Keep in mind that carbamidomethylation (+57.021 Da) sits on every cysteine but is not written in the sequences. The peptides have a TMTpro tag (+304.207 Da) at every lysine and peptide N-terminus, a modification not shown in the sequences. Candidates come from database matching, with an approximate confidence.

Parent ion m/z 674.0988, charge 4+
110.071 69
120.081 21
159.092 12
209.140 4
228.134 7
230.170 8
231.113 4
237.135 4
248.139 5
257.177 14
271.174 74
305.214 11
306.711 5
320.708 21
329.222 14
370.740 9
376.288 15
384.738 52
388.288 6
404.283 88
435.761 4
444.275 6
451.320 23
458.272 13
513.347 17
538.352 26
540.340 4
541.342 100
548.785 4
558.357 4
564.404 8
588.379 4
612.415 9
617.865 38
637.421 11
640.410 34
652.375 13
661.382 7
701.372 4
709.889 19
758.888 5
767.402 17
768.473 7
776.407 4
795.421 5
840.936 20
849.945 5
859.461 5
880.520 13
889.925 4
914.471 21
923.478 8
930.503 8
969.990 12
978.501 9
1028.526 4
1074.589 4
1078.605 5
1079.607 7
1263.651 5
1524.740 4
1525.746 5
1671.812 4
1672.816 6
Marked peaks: immonium H 110.071, immonium F 120.081, immonium W 159.092, HV-CO internal 209.140, VQ internal 228.134, HV internal 237.135, b2++ 271.174, intact tag 305.214, b3++ 320.708, a1+ 376.288, b4++ 384.738, b1+ 404.283, y1+ 451.320, b5++ 458.272, a2+ 513.347, y2+ 538.352, b2+ 541.342, a3+ 612.415, y8++ 617.865, y3+ 637.421, b3+ 640.410, y9-H3PO4++ 652.375, y10-H3PO4++ 709.889, y11-H3PO4++ 767.402, b4+ 768.473, y12-H3PO4++ 840.936, y5+ 880.520, y12++ 889.925, y13-H3PO4++ 914.471, y14-H3PO4++ 978.501
Best candidate: VHVQFFDDS(+79.97)PTRGWVSK - 99%
PTMs: phosphorylation on S9 | Mass error: +0.0 ppm | Share of listed intensity explained: 79% | Bond coverage: 10 of 16 | Protein: DNA mismatch repair protein Msh6 (MSH6, P52701) | Position in protein: 129-145 | Protein's organism: Homo sapiens

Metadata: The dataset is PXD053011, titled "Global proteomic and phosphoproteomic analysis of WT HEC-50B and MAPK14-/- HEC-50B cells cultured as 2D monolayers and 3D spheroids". Biological source: Homo sapiens. Digestion enzyme: trypsin. Fragmentation: HCD; instrument: Orbitrap Exploris 480.